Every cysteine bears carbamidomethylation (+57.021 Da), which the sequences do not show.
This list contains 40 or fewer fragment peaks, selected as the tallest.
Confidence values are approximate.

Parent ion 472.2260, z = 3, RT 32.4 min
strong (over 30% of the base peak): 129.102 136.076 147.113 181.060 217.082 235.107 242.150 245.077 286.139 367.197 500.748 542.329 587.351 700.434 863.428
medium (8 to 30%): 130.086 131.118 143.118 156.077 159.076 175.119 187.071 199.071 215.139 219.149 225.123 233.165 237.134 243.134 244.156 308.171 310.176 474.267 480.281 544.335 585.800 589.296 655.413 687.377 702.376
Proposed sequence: DEAVHGYYIGYK
Conf.: high, 99%
Mods: none; Formula: C66H91N15O20; Share of listed intensity explained: 41%; Cleavages seen: 7 of 11; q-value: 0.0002; Source protein: Ribonucleoside-diphosphate reductase 2 subunit beta (nrdF, P37146); Protein positions: 191-202; Taxon: Escherichia coli; Measured neutral mass: 1413.656 Da; Order taken from the database: D1-E2, A3-V4, G6-Y8
Fragment ions: a(2) = 217.082, imm(Y) = 136.076, y(3) = 367.197, y(8)²⁺ = 500.748, y(1) = 147.113, b(2) = 245.077, y(1)-H2O = 129.102, y(7) = 863.428, y(1)-NH3 = 130.086, y(4) = 480.281, y(2) = 310.176, int AVH = 308.171, y(10)²⁺ = 585.800

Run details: The sample under study is from Escherichia coli. Sample conditions: material: cells; medium: M9 minimal medium with glucose; extract: TCA-acetone protein extract, FASP tryptic digest; treatment: 13C-glucose labelling; dose: 5% 13C atom abundance. Digestion enzyme: trypsin. Mass spectrometer Orbitrap Fusion, fragmentation HCD.